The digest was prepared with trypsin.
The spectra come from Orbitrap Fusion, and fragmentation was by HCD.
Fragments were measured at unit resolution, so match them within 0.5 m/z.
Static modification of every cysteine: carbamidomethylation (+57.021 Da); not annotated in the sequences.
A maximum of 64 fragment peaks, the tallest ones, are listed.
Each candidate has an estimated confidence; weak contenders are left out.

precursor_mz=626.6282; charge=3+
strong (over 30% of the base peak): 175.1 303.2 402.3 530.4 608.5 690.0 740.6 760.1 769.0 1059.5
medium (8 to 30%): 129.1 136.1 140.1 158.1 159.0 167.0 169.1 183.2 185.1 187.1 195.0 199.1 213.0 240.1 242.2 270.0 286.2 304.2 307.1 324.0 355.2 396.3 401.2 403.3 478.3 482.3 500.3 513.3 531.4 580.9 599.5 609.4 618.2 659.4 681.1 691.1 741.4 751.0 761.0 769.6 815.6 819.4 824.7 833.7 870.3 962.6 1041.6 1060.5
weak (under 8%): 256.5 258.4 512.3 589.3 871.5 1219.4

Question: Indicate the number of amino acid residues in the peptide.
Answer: The peptide is 17 residues long.

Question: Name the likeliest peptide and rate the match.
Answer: (-17.03)-QTEGTYRPSSEEQVGAR (0.99)

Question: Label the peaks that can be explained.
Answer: 175.1 -> y1, 303.2 -> y3, 402.3 -> y4, 530.4 -> y5, 659.4 -> y6, 962.6 -> y9, 1059.5 -> y10, 608.5 -> y11^2, 690.0 -> y12^2, 740.6 -> y13^2, 769.0 -> y14^2, 833.7 -> y15^2, 213.0 -> b2, 500.3 -> b5, 819.4 -> b7, 1219.4 -> b11, 158.1 -> y1-NH3, 512.3 -> y5-H2O, 599.5 -> y11-H2O^2, 760.1 -> y14-H2O^2, 195.0 -> b2-H2O, 185.1 -> a2, 513.3 -> y5-NH3 or y14^3, 136.1 -> imm(Y), 403.3 -> y4 M+1, 531.4 -> y5 M+1, 1060.5 -> y10 M+1

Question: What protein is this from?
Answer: Crumbs cell polarity complex component 3 (CRB3, A0A4X1VQQ4), residues 88 to 104.

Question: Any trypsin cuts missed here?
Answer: It has none.

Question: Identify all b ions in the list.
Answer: b2, b5, b7 and b11.

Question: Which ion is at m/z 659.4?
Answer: mz=659.4; ion=y6; description=the last 6 residues (EQVGAR), charge 1+